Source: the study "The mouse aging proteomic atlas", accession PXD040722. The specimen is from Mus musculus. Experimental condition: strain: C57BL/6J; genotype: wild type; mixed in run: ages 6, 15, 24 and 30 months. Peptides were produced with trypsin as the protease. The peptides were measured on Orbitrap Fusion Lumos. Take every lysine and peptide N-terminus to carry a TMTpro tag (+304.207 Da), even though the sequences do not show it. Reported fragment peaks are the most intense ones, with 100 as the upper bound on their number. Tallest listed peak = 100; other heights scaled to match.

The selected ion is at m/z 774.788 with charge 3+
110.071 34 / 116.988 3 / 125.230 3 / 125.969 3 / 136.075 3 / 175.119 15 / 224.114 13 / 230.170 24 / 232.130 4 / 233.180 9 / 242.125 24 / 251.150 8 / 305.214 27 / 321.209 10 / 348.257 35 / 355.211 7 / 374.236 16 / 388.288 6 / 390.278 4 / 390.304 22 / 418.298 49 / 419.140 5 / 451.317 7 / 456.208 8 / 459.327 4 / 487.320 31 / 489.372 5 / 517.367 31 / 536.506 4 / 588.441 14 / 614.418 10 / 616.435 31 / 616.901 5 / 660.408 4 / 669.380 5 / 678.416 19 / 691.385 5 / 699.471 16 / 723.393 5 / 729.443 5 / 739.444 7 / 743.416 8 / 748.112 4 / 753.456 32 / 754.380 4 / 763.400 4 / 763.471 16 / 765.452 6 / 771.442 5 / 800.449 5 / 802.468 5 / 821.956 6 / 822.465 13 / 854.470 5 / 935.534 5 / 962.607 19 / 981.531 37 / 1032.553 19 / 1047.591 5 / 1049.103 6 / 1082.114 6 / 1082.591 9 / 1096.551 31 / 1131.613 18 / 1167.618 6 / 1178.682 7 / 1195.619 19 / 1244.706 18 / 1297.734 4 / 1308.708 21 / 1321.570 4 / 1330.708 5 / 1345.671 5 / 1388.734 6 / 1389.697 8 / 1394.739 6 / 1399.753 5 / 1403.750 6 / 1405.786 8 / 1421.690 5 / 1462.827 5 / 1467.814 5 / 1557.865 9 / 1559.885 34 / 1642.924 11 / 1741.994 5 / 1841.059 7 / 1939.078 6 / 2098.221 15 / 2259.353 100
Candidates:
  IVVM(+15.99)PGGGITDKNLQR 0.99
Theoretical neutral mass: 2321.3386 Da
Peaks accounted for: y1 (175.119); y5 (962.607); y7 (1178.682); y11 (1462.827); y12 (1559.885); b1 (418.298); b2 (517.367); b3 (616.435); b4 (763.471); y12-H2O²⁺ (771.442); y13-CH4SO (1642.924); y14-CH4SO (1741.994); y15-CH4SO (1841.059); b4-CH4SO (699.471); a1 (390.304); a2 (489.372); a3 (588.441); p-CH4SO³⁺ (753.456); whole tag (305.214)